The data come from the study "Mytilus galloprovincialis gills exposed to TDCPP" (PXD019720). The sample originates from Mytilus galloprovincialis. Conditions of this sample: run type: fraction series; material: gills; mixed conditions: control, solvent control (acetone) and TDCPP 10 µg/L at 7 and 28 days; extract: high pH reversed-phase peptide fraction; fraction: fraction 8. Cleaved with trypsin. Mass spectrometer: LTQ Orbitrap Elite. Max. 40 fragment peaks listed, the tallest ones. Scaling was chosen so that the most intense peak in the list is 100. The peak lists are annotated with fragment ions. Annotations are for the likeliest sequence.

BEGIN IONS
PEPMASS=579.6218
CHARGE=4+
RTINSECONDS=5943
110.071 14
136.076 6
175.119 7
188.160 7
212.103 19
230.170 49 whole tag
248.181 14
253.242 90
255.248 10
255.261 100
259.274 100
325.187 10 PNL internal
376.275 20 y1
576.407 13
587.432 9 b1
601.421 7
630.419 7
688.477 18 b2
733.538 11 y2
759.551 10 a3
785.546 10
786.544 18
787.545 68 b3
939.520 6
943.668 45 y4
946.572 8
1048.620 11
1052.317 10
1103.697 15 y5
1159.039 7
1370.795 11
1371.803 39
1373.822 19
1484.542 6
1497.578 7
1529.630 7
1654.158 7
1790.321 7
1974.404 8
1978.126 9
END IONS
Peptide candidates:
1) (+229.16)-K(+229.16)TVPNLTC(+57.02)PIK(+229.16)K(+229.16) [99%]
Elemental formula: C94[13C]16H191N21[15N]4O25S
Precursor error: -0.0 ppm
Bonds covered: 7 of 11
From protein: MD-2-related lipid-recognition domain-containing protein (MGAL_10B057999, A0A8B6HSA5)
Taxon: Mytilus galloprovincialis
Order not shown by the fragments: P4-T7, P9-I10